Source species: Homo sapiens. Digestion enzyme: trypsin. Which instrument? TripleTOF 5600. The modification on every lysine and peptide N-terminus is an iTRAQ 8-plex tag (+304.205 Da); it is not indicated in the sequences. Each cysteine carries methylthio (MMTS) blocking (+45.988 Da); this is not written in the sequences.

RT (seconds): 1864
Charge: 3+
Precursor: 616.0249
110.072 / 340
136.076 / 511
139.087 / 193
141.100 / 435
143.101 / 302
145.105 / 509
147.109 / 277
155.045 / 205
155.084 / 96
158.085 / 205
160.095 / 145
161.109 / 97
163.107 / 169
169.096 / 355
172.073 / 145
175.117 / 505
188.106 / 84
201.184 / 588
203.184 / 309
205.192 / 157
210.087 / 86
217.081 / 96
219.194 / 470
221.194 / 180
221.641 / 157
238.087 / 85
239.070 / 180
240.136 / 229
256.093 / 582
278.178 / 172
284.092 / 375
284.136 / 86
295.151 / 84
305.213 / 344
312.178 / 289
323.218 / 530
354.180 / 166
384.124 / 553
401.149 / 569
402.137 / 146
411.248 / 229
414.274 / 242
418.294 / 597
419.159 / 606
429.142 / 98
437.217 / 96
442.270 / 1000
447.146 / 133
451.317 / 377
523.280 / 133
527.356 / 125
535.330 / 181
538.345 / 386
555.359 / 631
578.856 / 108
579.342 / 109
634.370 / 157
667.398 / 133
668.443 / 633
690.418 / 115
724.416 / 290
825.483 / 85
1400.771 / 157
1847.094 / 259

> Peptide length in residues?
Residues: 12.

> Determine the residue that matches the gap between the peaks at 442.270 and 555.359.
Taking the difference yields 113.089, in agreement with leucine or isoleucine (L/I), residue mass 113.084.

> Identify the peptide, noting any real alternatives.
HLIPAANTGESK - 0.99

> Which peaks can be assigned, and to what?
mz,ion
451.317,y1
538.345,y2
667.398,y3
724.416,y4
442.270,b1
221.641,b1²⁺
555.359,b2
278.178,b2²⁺
668.443,b3
414.274,a1
527.356,a2
240.136,int PAA
354.180,int PAAN
110.072,imm H
305.213,tag ion

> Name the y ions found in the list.
y1, y2, y3 and y4.